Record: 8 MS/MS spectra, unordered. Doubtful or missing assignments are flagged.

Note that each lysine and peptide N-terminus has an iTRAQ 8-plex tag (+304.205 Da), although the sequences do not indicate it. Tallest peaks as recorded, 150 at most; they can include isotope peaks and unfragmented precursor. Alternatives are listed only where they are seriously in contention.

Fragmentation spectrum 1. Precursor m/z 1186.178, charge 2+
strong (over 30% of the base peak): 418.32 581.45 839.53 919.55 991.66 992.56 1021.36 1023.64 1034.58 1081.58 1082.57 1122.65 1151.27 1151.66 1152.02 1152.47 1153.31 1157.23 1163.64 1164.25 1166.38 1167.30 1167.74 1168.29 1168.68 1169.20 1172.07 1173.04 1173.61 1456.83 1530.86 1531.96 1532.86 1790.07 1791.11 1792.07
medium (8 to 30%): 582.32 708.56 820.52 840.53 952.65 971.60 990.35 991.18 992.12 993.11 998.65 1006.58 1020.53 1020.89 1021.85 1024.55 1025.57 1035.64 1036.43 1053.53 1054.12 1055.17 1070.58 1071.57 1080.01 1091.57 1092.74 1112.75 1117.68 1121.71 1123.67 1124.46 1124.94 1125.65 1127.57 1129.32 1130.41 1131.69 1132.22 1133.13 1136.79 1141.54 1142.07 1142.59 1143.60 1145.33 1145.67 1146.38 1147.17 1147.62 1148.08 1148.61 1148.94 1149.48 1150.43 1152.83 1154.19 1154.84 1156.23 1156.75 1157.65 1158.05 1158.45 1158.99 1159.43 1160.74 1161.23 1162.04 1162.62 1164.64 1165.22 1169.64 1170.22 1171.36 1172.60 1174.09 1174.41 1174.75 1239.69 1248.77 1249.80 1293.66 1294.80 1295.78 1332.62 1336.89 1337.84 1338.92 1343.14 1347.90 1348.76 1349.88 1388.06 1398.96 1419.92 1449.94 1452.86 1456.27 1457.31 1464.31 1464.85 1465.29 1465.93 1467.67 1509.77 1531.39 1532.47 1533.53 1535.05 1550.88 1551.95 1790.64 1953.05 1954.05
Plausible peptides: {"LYPAAVDTIVAIMAEGK as its M+1 isotope": "high"}
Fragment ions:
m/z 708.56: y4
m/z 839.53: y5
m/z 952.65: y6
m/z 1023.64: y7
m/z 1122.65: y8
m/z 1336.89: y10
m/z 1550.88: y12
m/z 1790.07: y15
m/z 1953.05: y16
m/z 418.32: b1
m/z 581.45: b2
m/z 820.52: b5
m/z 919.55: b6
m/z 1034.58: b7
m/z 1248.77: b9
m/z 1347.90: b10
m/z 1531.96: b12
m/z 1117.68: b8-H2O
m/z 1006.58: y7-NH3 or a7
m/z 582.32: b2 13C
m/z 840.53: y5 13C
m/z 1024.55: y7 13C
m/z 1035.64: b7 13C
m/z 1123.67: y8 13C
m/z 1249.80: b9 13C
m/z 1337.84: y10 13C
m/z 1348.76: b10 13C
m/z 1551.95: y12 13C
m/z 1954.05: y16 13C

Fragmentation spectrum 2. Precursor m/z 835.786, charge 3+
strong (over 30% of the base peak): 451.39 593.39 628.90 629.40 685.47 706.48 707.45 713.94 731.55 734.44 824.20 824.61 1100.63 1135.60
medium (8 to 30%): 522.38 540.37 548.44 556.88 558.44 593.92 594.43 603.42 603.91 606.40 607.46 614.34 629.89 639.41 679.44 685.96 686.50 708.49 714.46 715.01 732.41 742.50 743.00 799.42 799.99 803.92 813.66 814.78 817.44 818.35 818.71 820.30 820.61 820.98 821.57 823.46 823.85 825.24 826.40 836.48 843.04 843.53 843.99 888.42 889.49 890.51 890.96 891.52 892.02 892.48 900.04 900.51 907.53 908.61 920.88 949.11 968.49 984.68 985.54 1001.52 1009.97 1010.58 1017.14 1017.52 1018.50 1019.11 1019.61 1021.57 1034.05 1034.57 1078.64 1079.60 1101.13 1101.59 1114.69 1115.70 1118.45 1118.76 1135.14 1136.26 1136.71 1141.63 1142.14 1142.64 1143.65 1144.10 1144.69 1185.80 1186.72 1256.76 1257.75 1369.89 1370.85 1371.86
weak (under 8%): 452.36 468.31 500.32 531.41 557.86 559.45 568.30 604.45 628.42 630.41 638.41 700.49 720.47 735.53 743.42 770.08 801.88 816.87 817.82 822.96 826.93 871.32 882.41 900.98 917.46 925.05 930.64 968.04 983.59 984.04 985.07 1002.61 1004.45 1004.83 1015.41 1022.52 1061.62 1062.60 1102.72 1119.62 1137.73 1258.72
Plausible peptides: {"YVASYLLAALGGNSNPSAK as its M+1 isotope": "low", "YVASYLLAALGGNSN[+0.9840]PSAK": "very low", "YVASYLLAALGGN[+0.9840]SNPSAK": "very low"}
Fragment ions for the leading candidate:
m/z 451.39: y1
m/z 522.38: y2
m/z 706.48: y4
m/z 820.61: y5
m/z 907.53: y6
m/z 1021.57: y7
m/z 1078.64: y8
m/z 1135.60: y9
m/z 568.30: y9 2+
m/z 468.31: b1
m/z 638.41: b3
m/z 888.42: b5
m/z 1001.52: b6
m/z 1114.69: b7
m/z 1185.80: b8
m/z 593.39: b8 2+
m/z 1256.76: b9
m/z 628.90: b9 2+
m/z 1369.89: b10
m/z 685.47: b10 2+
m/z 713.94: b11 2+
m/z 742.50: b12 2+
m/z 843.04: b14 2+
m/z 900.04: b15 2+
m/z 1061.62: y8-NH3
m/z 452.36: y1 13C
m/z 707.45: y4 13C
m/z 908.61: y6 13C
m/z 1002.61: b6 13C
m/z 1022.52: y7 13C
m/z 1079.60: y8 13C
m/z 1186.72: b8 13C
m/z 1257.75: b9 13C
m/z 1370.85: b10 13C

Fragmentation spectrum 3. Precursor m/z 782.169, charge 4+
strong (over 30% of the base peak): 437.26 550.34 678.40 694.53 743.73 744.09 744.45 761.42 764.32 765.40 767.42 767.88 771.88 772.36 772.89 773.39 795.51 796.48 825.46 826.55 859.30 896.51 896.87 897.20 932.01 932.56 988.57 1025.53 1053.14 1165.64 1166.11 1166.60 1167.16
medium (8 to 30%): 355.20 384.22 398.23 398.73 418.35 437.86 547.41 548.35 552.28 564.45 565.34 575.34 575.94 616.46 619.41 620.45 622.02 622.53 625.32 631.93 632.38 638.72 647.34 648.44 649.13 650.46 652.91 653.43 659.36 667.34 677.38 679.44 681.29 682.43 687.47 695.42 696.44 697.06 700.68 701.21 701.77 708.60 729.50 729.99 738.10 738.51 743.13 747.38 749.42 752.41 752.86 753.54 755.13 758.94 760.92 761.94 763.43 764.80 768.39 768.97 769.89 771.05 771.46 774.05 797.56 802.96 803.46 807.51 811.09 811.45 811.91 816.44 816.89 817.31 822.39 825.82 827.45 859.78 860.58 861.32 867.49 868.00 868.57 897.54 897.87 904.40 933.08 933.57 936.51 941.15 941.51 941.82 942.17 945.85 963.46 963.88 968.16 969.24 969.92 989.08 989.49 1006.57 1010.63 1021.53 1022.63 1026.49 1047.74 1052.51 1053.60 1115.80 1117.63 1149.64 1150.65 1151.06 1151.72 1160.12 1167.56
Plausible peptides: {"IEFTPEQIEEFKEAFQLFDR as its M+1 isotope": "high"}
Fragment ions:
m/z 437.26: y3
m/z 550.34: y4
m/z 678.40: y5
m/z 825.46: y6
m/z 896.51: y7
m/z 1025.53: y8
m/z 802.96: y10 2+
m/z 867.49: y11 2+
m/z 932.01: y12 2+
m/z 988.57: y13 2+
m/z 1165.64: y16 2+
m/z 418.35: b1
m/z 547.41: b2
m/z 694.53: b3
m/z 795.51: b4
m/z 1021.53: b6
m/z 1149.64: b7
m/z 760.92: b10 2+
m/z 807.51: y6-H2O
m/z 548.35: b2 13C
m/z 679.44: y5 13C
m/z 695.42: b3 13C
m/z 796.48: b4 13C
m/z 1022.63: b6 13C
m/z 1026.49: y8 13C

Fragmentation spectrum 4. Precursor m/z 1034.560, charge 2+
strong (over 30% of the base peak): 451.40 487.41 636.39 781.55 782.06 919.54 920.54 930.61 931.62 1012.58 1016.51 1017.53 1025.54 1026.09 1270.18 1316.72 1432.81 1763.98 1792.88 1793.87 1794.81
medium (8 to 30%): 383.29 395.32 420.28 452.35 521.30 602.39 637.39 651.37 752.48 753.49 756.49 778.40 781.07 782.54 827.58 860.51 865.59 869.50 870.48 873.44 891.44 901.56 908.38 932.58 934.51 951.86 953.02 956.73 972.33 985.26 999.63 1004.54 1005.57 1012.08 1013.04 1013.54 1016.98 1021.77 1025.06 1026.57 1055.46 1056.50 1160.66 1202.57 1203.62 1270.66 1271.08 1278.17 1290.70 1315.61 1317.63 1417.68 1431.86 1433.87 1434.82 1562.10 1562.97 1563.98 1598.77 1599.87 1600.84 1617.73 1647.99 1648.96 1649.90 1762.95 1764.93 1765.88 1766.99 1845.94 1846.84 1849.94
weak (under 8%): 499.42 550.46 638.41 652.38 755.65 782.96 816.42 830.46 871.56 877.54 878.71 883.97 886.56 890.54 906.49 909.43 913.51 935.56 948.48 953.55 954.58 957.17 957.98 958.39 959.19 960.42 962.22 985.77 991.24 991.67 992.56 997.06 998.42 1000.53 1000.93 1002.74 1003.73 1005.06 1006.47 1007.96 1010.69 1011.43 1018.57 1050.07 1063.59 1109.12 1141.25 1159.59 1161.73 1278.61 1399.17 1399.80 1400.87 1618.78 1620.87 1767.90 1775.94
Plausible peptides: {"DTN[+0.9840]GSQ[+0.9840]FFITTVK": "fairly high", "DTN[+0.9840]GSQFFITTVK as its M+1 isotope": "very low"}
The extra dalton could be deamidation or an isotope peak.
Fragment ions for the leading candidate:
m/z 451.40: y1
m/z 550.46: y2
m/z 651.37: y3
m/z 865.59: y5
m/z 1012.58: y6
m/z 1432.81: y10
m/z 1648.96: y12
m/z 420.28: b1
m/z 521.30: b2
m/z 636.39: b3
m/z 909.43: b6
m/z 1056.50: b7
m/z 1203.62: b8
m/z 1316.72: b9
m/z 1417.68: b10
m/z 1617.73: b12
m/z 891.44: b6-H2O
m/z 1399.80: b10-H2O
m/z 1599.87: b12-H2O
m/z 752.48: y4 or a5
m/z 1025.54: prec-H2O 2+
m/z 452.35: y1 13C
m/z 637.39: b3 13C
m/z 652.38: y3 13C
m/z 1317.63: b9 13C
m/z 1400.87: b10-H2O 13C
m/z 1433.87: y10 13C
m/z 1618.78: b12 13C
m/z 1649.90: y12 13C

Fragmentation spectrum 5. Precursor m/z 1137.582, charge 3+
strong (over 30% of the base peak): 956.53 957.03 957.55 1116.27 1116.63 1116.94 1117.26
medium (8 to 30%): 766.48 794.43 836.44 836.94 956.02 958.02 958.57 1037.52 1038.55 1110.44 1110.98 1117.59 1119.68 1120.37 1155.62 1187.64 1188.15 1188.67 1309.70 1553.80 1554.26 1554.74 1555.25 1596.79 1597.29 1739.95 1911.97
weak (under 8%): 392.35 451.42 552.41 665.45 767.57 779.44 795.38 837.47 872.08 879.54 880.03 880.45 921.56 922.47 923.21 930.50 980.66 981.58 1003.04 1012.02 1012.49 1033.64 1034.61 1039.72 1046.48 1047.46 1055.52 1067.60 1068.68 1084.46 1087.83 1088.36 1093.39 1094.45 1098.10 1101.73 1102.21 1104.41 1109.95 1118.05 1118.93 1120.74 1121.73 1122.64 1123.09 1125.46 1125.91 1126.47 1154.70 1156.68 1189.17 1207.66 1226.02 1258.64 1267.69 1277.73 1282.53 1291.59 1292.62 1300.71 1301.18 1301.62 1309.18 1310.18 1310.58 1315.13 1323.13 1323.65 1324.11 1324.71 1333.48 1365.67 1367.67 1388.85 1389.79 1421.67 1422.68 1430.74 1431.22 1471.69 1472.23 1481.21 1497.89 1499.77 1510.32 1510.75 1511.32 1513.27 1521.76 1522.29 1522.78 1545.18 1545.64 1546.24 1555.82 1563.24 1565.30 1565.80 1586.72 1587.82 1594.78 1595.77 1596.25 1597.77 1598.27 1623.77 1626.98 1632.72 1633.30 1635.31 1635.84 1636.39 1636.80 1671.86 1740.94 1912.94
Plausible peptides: {"SWTDQDSKDSTYSM[+15.9949]SSTLTLTK": "fairly high"}
Fragment ions:
m/z 451.42: y1
m/z 552.41: y2
m/z 665.45: y3
m/z 766.48: y4
m/z 879.54: y5
m/z 980.66: y6
m/z 1067.60: y7
m/z 1154.70: y8
m/z 1388.85: y10
m/z 1739.95: y13
m/z 1187.64: y16 2+
m/z 392.35: b1
m/z 794.43: b4
m/z 1037.52: b6
m/z 1671.86: b9
m/z 836.44: b9 2+
m/z 767.57: y4 13C
m/z 795.38: b4 13C
m/z 981.58: y6 13C
m/z 1038.55: b6 13C
m/z 1389.79: y10 13C

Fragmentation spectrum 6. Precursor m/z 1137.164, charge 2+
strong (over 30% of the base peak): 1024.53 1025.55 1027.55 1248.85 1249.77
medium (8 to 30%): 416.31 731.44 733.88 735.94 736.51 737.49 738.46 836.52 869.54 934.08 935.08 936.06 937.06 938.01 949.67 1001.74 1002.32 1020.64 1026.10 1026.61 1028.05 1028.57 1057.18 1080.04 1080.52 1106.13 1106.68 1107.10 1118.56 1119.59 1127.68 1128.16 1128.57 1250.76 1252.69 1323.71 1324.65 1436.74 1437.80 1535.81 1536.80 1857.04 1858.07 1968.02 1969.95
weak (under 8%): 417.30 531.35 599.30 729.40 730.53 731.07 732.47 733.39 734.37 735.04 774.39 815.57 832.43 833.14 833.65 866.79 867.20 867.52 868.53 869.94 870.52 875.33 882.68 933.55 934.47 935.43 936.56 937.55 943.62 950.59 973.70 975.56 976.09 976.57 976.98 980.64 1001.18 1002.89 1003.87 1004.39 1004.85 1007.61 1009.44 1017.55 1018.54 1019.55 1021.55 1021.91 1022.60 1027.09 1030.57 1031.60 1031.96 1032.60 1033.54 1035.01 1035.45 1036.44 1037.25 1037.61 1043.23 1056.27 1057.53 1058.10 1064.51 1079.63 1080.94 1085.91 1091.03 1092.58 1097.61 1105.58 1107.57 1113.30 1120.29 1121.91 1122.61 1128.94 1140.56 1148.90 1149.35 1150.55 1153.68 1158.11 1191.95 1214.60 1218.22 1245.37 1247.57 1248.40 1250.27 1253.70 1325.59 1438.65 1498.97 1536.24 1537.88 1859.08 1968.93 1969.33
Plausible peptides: {"KVLAIDHLNEDQLR as its M+1 isotope": "high"}
Fragment ions:
m/z 416.31: y3
m/z 531.35: y4
m/z 774.39: y6
m/z 1024.53: y8
m/z 1252.69: y10
m/z 1323.71: y11
m/z 1436.74: y12
m/z 1535.81: y13
m/z 737.49: b1
m/z 836.52: b2
m/z 949.67: b3
m/z 1020.64: b4
m/z 1248.85: b6
m/z 1498.97: b8
m/z 1857.04: b11
m/z 869.54: y7-H2O
m/z 1968.02: b12-NH3
m/z 1127.68: prec-H2O 2+
m/z 417.30: y3 13C
m/z 738.46: b1 13C
m/z 950.59: b3 13C
m/z 1021.55: b4 13C
m/z 1025.55: y8 13C
m/z 1249.77: b6 13C
m/z 1253.70: y10 13C
m/z 1324.65: y11 13C
m/z 1437.80: y12 13C
m/z 1858.07: b11 13C
m/z 1968.93: b12-NH3 13C

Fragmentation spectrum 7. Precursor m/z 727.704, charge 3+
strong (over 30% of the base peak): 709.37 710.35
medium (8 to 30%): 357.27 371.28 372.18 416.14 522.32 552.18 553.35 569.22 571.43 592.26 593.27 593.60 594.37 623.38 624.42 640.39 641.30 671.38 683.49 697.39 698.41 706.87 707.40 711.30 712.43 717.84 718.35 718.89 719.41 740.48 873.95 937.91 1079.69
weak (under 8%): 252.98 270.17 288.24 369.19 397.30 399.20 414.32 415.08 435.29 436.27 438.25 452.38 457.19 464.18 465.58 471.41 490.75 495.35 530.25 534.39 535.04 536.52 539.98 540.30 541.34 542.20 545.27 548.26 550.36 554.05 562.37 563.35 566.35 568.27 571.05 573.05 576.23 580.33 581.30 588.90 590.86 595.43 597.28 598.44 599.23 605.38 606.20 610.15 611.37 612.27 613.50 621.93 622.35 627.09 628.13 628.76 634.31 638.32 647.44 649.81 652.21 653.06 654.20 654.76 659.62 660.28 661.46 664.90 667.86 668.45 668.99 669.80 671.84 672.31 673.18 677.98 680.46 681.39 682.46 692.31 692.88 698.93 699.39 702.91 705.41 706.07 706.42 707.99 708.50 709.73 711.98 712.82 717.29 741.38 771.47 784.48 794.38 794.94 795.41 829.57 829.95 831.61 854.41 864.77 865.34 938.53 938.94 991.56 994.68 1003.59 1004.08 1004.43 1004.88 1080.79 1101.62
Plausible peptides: {"FGVEQDVDM[+15.9949]VFASFIR as its M+1 isotope": "medium"}
Fragment ions:
m/z 288.24: y2
m/z 435.29: y3
m/z 522.32: y4
m/z 593.27: y5
m/z 740.48: y6
m/z 1101.62: y9
m/z 452.38: b1
m/z 1079.69: b7
m/z 671.38: b9 2+
m/z 709.37: a4
m/z 741.38: y6 13C
m/z 1080.79: b7 13C

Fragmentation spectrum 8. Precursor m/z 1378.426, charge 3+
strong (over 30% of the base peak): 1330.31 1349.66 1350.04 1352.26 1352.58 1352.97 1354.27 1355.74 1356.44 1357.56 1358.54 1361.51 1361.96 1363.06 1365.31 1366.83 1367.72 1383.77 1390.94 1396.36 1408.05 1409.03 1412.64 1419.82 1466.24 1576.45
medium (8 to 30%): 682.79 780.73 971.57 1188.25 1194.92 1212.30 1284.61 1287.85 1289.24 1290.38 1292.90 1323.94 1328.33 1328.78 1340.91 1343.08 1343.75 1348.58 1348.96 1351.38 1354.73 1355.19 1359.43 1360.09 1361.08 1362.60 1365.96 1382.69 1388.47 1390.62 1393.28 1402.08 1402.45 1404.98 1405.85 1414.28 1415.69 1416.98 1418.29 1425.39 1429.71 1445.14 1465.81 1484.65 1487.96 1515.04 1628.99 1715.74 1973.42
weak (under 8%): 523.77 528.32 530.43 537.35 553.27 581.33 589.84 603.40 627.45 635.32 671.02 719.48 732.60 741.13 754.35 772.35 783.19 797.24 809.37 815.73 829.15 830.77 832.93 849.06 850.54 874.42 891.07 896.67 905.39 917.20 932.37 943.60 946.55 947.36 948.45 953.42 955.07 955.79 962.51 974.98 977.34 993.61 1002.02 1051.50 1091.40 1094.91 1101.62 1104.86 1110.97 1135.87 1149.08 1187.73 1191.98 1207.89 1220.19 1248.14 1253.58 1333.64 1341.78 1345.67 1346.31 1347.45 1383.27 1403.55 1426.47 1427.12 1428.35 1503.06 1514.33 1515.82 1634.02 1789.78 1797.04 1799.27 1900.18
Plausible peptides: no reliable match

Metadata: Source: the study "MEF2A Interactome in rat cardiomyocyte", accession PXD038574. Species of origin: Rattus norvegicus. Affinity purification of Flag-tagged MEF2A from primary neonatal rat cardiomyocytes was used to define the MEF2A interactome. Sample conditions: strain: Sprague Dawley; material: primary neonatal cardiomyocytes; treatment: anti-Flag immunoprecipitation; medium: DMEM/F12 with 10% fetal bovine serum; mixed conditions: 3 Flag-MEF2A transfected and 3 non-transfected control IPs. Protein digestion was performed with trypsin. Tandem mass spectra were obtained on Orbitrap Fusion by means of CID fragmentation. MS2 resolution: low (0.5 m/z tolerance).